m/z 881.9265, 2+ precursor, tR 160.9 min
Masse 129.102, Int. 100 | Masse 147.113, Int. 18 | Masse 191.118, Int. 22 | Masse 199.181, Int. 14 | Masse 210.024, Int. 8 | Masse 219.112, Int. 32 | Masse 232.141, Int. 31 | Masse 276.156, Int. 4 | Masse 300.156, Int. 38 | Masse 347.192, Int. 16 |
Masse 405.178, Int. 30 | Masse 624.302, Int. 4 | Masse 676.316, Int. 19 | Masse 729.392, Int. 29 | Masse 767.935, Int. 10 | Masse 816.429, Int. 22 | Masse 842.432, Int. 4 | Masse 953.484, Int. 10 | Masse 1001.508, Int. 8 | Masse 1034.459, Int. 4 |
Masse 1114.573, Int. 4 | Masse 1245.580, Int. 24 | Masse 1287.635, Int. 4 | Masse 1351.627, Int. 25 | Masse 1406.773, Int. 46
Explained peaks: 129.10: y1-H2O, 147.11: y1, 191.12: a2, 219.11: b2, 276.16: y2, 300.16: internal ADI, 347.19: y3, 405.18: b4, 729.39: y6, 816.43: y7, 953.48: y8, 1034.46: b9, 1245.58: y10
Assignment: AFADIYEHSPWVAEK [0.99]
Calculated monoisotopic mass: 1761.8362 Da; Source protein: 2-oxo-4-hydroxy-4-carboxy-5-ureidoimidazoline decarboxylase (pucL, Q88F12); Position in protein: 20-34; Precursor neutral mass: 1761.838 Da

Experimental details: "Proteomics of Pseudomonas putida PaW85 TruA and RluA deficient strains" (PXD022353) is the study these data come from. Source species: Pseudomonas putida KT2440. The sample: strain: PaW85 (KT2440 isogenic); material: whole cells; genotype: truA deletion; medium: M9 glucose + casamino acids; time: mid-log phase. Enzyme used for proteolysis: trypsin. Mass spectrometer: LTQ Orbitrap XL.